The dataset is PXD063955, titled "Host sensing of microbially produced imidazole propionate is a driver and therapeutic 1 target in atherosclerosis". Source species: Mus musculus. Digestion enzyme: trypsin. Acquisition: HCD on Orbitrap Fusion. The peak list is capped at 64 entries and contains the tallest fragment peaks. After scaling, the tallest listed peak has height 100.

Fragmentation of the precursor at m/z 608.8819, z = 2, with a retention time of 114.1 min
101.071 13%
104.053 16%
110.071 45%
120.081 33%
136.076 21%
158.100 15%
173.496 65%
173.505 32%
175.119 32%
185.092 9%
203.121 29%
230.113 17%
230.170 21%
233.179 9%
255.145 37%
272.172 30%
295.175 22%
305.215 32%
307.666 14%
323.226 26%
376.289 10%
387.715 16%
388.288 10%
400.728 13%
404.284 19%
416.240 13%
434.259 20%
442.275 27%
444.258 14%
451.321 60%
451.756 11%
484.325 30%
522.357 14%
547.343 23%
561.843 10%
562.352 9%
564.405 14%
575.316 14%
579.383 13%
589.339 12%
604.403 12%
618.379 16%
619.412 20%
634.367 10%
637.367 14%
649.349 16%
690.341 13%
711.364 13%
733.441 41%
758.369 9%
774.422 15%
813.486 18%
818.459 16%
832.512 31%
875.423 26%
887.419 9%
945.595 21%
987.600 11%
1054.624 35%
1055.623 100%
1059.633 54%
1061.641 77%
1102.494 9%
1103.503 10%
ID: [TMTpro]-VTVEVIPR - confident, 99%
PTMs: a TMTpro tag on the N-terminus
Calculated monoisotopic mass: 1215.7512 Da
Explained intensity: 21%
Bond coverage: 6 of 7
Protein match: Prothrombin (F2, P00735)
Protein positions: 192-199
Species: Bos taurus
Stretches of unproven order: T2-V3
Fragment assignments: y1 at 175.119, y2-NH3 at 255.145, y2 at 272.172, whole tag at 305.215, a1 at 376.289, b1 at 404.284, y4 at 484.325, b3 at 604.403, b4 at 733.441, y7 at 813.486, b5 at 832.512, b6 at 945.595